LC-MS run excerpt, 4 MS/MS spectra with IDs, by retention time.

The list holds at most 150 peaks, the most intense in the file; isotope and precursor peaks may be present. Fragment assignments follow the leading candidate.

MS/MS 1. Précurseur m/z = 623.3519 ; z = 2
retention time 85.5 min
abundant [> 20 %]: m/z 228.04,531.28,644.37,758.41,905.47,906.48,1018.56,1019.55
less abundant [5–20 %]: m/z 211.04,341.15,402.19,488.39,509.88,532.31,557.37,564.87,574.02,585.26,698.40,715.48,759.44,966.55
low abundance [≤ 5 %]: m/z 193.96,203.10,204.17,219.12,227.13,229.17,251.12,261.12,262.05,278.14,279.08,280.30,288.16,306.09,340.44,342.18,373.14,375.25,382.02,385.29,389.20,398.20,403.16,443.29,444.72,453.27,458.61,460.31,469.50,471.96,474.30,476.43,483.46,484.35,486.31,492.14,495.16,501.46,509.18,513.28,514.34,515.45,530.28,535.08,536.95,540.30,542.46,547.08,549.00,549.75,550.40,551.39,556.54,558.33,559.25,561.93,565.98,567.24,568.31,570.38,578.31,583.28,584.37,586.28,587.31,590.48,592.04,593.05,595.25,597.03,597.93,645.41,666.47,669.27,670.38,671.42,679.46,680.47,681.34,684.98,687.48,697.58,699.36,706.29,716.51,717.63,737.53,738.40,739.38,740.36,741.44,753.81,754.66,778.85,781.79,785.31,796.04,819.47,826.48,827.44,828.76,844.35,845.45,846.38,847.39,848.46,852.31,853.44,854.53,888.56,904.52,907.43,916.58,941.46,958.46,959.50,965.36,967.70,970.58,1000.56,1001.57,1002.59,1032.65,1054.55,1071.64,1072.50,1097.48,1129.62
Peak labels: {"288.16": "y2 +LR", "402.19": "y3 +N", "531.28": "y4 +E", "644.37": "y5 +L", "758.41": "y6 +N", "905.47": "y7 +F", "1018.56": "y8 +I", "509.88": "y8++", "574.02": "y9++ +Q", "228.04": "b2 +VQ", "341.15": "b3 +I", "488.39": "b4 +F", "715.48": "b6 +NL", "1071.64": "b9 +ENL", "514.34": "y4-NH3", "741.44": "y6-NH3", "1001.57": "y8-NH3", "564.87": "y9-H2O++", "211.04": "b2-NH3", "585.26": "b5-NH3", "698.40": "b6-NH3", "827.44": "b7-NH3", "1054.55": "b9-NH3", "460.31": "a4", "403.16": "y3 isotope", "515.45": "y4-NH3 isotope", "532.31": "y4 isotope", "586.28": "b5-NH3 isotope", "645.41": "y5 isotope", "699.36": "b6-NH3 isotope", "716.51": "b6 isotope", "759.44": "y6 isotope", "906.48": "y7 isotope", "1002.59": "y8-NH3 isotope", "1019.55": "y8 isotope", "1072.50": "b9 isotope"}
Match: VQIFNLENLR
Certainty: 99%

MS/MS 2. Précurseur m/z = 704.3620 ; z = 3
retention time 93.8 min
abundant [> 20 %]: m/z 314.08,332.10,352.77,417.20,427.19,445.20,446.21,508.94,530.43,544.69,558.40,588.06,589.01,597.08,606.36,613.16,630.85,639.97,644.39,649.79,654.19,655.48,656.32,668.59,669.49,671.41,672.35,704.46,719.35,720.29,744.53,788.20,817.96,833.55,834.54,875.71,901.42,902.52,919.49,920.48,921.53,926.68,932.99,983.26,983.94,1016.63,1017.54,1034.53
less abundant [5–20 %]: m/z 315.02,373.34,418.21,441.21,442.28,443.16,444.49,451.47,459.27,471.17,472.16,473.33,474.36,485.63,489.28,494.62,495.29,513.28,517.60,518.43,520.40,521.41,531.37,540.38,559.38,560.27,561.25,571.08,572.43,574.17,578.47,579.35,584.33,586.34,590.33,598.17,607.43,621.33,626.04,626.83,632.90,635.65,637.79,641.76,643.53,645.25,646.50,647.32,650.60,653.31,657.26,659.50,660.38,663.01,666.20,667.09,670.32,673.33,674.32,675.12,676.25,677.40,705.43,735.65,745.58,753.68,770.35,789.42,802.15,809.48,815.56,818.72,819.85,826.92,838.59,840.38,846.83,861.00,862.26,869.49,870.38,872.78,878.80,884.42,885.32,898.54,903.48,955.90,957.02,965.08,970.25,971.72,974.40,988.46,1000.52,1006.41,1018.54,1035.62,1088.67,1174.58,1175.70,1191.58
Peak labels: {"373.34": "y3 +LIK", "520.40": "y4 +F", "833.55": "y7 +EPS", "1034.53": "y9 +NS", "597.08": "y11++ +SA", "753.68": "y14++ +ISL", "826.92": "y15++ +F", "459.27": "b5", "606.36": "b6 +F", "719.35": "b7 +I", "919.49": "b9 +SL", "1006.41": "b10 +S", "1191.58": "b12 +AN", "639.97": "b13++ +S", "926.68": "b18++", "983.26": "b19++ +I", "530.43": "b11-H2O++", "630.85": "b13-H2O++", "720.29": "b7 isotope", "834.54": "y7 isotope", "1035.62": "y9 isotope"}
Match: AGTNDFISLSANSEPSFLIK
Certainty: 99%

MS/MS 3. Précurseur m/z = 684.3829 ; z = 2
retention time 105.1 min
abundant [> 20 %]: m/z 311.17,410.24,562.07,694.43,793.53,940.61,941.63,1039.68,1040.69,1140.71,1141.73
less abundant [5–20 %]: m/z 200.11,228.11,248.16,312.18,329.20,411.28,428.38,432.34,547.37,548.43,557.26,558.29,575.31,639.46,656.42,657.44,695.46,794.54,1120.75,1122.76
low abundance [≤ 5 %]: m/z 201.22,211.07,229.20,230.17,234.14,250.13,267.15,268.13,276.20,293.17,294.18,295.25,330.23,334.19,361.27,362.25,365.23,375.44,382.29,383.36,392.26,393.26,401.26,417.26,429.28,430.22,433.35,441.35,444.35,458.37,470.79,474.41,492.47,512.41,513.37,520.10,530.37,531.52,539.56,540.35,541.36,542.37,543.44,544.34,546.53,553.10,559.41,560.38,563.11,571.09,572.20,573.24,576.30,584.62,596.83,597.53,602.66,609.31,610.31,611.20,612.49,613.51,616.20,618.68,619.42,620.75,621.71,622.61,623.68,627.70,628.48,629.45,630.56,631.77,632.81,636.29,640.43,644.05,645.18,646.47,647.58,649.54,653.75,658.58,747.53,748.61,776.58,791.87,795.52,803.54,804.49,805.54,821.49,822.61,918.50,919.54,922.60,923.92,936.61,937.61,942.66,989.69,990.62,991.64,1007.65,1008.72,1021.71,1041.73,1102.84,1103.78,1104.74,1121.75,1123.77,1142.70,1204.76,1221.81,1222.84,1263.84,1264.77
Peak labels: {"248.16": "y2 +TK", "361.27": "y3 +I", "432.34": "y4 +A", "547.37": "y5 +D", "694.43": "y6 +F", "793.53": "y7 +V", "940.61": "y8 +F", "1039.68": "y9 +V", "1140.71": "y10 +T", "228.11": "b2 +NL", "329.20": "b3 +T", "428.38": "b4 +V", "575.31": "b5 +F", "821.49": "b7 +VF", "936.61": "b8 +D", "1007.65": "b9 +A", "1120.75": "b10 +I", "1221.81": "b11 +T", "530.37": "y5-NH3", "1122.76": "y10-H2O", "562.07": "y10-H2O++", "211.07": "b2-NH3", "311.17": "b3-H2O", "410.24": "b4-H2O", "558.29": "b5-NH3", "656.42": "b6-H2O", "803.54": "b7-H2O", "804.49": "b7-NH3", "200.11": "a2", "646.47": "a6", "433.35": "y4 isotope", "531.52": "y5-NH3 isotope", "548.43": "y5 isotope", "559.41": "b5-NH3 isotope", "695.46": "y6 isotope", "794.54": "y7 isotope", "805.54": "b7-NH3 isotope", "822.61": "b7 isotope", "937.61": "b8 isotope", "941.63": "y8 isotope", "1008.72": "b9 isotope", "1040.69": "y9 isotope", "1121.75": "b10 isotope", "1123.77": "y10-H2O isotope", "1141.73": "y10 isotope", "1222.84": "b11 isotope"}
Match: NLTVFVFDAITK
Certainty: 99%

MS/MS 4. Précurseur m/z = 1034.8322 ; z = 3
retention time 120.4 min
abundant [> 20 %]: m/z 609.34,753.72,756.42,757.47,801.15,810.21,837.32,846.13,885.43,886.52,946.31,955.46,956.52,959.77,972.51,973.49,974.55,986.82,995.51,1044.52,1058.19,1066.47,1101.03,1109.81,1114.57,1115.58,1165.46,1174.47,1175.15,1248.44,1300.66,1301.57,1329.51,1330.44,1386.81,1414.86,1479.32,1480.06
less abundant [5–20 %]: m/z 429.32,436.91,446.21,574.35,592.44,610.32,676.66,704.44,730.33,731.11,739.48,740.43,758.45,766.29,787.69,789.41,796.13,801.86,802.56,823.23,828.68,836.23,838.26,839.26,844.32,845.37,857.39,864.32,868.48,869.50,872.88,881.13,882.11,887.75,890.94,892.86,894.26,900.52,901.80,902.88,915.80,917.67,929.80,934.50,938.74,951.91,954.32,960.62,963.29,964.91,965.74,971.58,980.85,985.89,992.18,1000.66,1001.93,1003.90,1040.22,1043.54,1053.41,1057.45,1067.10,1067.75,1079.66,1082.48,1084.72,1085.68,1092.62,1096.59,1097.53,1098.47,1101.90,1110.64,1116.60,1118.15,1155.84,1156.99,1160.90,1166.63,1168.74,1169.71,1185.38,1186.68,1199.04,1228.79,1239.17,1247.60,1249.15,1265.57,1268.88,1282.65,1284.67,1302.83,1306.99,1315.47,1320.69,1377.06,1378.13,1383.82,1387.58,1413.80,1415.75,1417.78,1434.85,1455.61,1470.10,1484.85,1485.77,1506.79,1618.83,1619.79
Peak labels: {"446.21": "y4", "609.34": "y5 +Y", "756.42": "y6 +F", "885.43": "y7 +E", "972.51": "y8 +S", "1043.54": "y9 +A", "1114.57": "y10 +A", "1300.66": "y12 +DA", "1413.80": "y13 +I", "1484.85": "y14 +A", "1284.67": "y25++", "1618.83": "b16", "810.21": "b16++", "845.37": "b17++ +A", "959.77": "b19++ +ID", "1066.47": "b22++ +AAA", "1109.81": "b23++ +S", "1174.47": "b24++ +E", "1329.51": "b26++ +FY", "1414.86": "b28++ +NG", "955.46": "y8-NH3", "1096.59": "y10-H2O", "1282.65": "y12-H2O", "1417.78": "b14-NH3", "1247.60": "b25++ or b12-NH3", "610.32": "y5 isotope", "757.47": "y6 isotope", "886.52": "y7 isotope", "1115.58": "y10 isotope", "1301.57": "y12 isotope"}
Match: ESGFNPGFKGENAVAIAIDAAASEFYNGQK
Certainty: 99%

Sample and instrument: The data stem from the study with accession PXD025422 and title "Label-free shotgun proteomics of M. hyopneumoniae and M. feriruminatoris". Species in the dataset: Mesomycoplasma hyopneumoniae 232 and Mycoplasma feriruminatoris. Sample conditions: strain: 232; material: cells; medium: Hayflick medium without glucose with 0.5% sodium pyruvate; time: 48 h growth. The protease used was trypsin. The instrument was LTQ Orbitrap Velos, and the fragmentation method was CID. Fragment m/z values are accurate only to about 0.5.